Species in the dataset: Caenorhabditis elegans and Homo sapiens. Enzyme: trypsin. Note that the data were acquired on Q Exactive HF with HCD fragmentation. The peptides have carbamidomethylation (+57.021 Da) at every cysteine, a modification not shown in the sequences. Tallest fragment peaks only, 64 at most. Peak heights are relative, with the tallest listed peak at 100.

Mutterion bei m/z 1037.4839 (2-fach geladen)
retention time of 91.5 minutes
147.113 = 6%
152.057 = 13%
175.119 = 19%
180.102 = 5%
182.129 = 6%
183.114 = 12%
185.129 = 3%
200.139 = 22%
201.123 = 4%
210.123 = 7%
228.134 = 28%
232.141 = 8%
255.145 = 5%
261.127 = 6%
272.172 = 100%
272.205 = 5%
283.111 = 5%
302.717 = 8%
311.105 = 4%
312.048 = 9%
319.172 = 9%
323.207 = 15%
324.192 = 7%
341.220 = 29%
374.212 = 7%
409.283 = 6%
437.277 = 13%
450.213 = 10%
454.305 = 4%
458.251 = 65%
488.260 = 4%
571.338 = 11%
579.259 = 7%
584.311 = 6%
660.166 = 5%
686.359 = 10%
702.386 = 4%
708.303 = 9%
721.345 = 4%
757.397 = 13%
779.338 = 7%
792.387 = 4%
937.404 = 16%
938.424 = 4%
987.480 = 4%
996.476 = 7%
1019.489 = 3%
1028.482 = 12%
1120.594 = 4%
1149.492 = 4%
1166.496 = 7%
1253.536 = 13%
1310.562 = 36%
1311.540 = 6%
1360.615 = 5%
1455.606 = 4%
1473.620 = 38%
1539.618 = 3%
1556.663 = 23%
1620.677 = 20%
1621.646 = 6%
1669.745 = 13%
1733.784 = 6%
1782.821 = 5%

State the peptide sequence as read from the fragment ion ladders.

The precursor sits at m/z 1037.4839 with charge 2+, so the neutral mass is 2072.953 Da.

Reading the y ions from the C-terminus, with water plus a proton (19.018) as the start:
y1 175.119: +156.101 = R
y2 232.141: +57.022 = G
y3 319.172: +87.031 = S
y4 450.213: +131.041 = M
y5 579.259: +129.046 = E
y6 708.303: +129.044 = E
y7 779.338: +71.035 = A
y9 937.404: +158.066 = a mass that would fit A + S, or G + T
y11 1166.496: +229.092 = a mass that would fit Q + T
y12 1253.536: +87.040 = S
y13 1310.562: +57.026 = G
y14 1473.620: +163.058 = Y
Final y -> MH+: 600.34 = a gap, left open

b ladder (N-terminus first), start = proton (1.007):
b2 228.134: +227.127 = a mass that would fit A + R, or L/I + N, or Q + V
b3 341.220: +113.086 = L/I
b4 454.305: +113.085 = L/I

Across the two ladders, b 454.305 to the complement of y 1473.620: 147.04 = M(+15.99)

Result: [227.127 Da]LLM(ox)YGS[229.092 Da][158.066 Da]AEEMSGR, incomplete where a mass is shown. Leu and Ile weigh the same, so both are written L.

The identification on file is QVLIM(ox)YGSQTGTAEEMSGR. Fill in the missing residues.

QV accounts for the 227.127 gap (calc. 227.127).
QT accounts for the 229.092 gap (calc. 229.106).
GT accounts for the 158.066 gap (calc. 158.069).
Whole peptide: calculated 2072.951 Da, measured 2072.953.

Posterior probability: 99%
Fragment assignments:
mz,ion
175.119,y1
232.141,y2
319.172,y3
450.213,y4
579.259,y5
708.303,y6
779.338,y7
937.404,y9
1166.496,y11
1253.536,y12
1310.562,y13
1473.620,y14
1620.677,y15
228.134,b2
341.220,b3
454.305,b4
1149.492,y11-NH3
1455.606,y14-H2O
1556.663,y15-CH4SO
1669.745,y16-CH4SO
210.123,b2-H2O
323.207,b3-H2O
324.192,b3-NH3
437.277,b4-NH3
584.311,b5-NH3
1019.489,b9-NH3
200.139,a2
1028.482,precursor-H2O 2+
261.127,int(IM(ox))
283.111,int(M(ox)Y-CO)
311.105,int(M(ox)Y)
374.212,int(LIM(ox))